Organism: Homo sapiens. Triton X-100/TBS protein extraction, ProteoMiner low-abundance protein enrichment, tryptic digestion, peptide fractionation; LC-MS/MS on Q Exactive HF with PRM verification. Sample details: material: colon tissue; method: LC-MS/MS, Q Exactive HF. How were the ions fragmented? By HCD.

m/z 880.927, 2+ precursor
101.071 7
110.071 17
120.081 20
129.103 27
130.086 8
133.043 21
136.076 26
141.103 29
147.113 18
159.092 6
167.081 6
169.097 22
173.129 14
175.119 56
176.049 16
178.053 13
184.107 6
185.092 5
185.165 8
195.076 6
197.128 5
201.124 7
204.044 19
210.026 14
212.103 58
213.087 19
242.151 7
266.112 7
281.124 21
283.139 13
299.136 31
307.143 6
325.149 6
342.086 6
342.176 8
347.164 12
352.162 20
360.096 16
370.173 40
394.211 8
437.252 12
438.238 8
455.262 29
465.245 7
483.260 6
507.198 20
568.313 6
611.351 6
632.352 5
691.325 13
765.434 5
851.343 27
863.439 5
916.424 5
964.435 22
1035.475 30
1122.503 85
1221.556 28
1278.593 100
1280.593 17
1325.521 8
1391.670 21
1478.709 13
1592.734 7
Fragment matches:
- y1 +R, 175.119
- y3 +GD, 347.164
- y4 +C[Carbamidomethyl], 507.198
- y6 +AI, 691.325
- y7 +C[Carbamidomethyl], 851.343
- y8 +L, 964.435
- y9 +A, 1035.475
- y10 +S, 1122.503
- y11 +V, 1221.556
- y12 +G, 1278.593
- y13 +L, 1391.670
- y14 +S, 1478.709
- y15 +N, 1592.734
- b2 +AP, 169.097
- b3 +N, 283.139
- b4 +S, 370.173
- b5 +L, 483.260
- b3-NH3, 266.112
- b4-H2O, 352.162
- b5-H2O, 465.245
- a2, 141.103
- a4, 342.176
- a5, 455.262
- internal SL-CO, 173.129
- internal PN-CO, 184.107
- internal SL, 201.124
- internal PN, 212.103
- internal PNS-H2O, 281.124
- internal PNS, 299.136
- internal PNSLGV, 568.313
- immonium C(cam), 133.043
Peptide: APNSLGVSALC[Carbamidomethyl]AIC[Carbamidomethyl]GDR (0.99)
Matched intensity: 68%
Observed mass: 1759.839 Da